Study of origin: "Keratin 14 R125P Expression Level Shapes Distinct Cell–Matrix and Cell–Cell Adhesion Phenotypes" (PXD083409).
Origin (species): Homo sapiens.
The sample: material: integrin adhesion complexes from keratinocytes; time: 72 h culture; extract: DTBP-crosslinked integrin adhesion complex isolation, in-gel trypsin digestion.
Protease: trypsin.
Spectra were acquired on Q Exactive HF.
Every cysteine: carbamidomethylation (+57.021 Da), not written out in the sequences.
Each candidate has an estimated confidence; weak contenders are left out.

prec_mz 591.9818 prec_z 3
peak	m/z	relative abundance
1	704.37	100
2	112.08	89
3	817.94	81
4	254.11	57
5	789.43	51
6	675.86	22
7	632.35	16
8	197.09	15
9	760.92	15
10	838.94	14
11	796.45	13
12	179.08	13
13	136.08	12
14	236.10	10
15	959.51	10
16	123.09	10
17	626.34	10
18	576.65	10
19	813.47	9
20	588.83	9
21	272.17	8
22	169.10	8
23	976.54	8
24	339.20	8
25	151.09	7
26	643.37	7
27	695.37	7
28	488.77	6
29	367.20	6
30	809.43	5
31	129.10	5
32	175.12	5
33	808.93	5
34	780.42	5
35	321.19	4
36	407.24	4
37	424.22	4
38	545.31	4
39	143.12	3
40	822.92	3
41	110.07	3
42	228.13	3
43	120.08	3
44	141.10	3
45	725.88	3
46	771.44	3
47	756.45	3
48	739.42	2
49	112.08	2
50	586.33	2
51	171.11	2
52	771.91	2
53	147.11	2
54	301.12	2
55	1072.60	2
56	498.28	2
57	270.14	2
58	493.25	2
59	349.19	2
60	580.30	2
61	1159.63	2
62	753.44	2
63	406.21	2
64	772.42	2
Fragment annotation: 626.34 b6-NH3, 272.17 y2, 643.37 b6, 175.12 y1, 756.45 b7, 739.42 b7-NH3, 498.28 y4-NH3, 270.14 b3-H2O
Likeliest peptide: SLSKLNLCEDVSRPR
Match probability: 90%
Formula: C73H128N24O25S | Calculated monoisotopic mass: 1772.9203 Da | Bonds covered: 4 of 14 | From protein: Isoform 3 of Scavenger receptor class A member 5 (SCARA5, Q6ZMJ2-3) | Residues: 28-42 | Protein's organism: Homo sapiens | Measured neutral mass: 1772.924 Da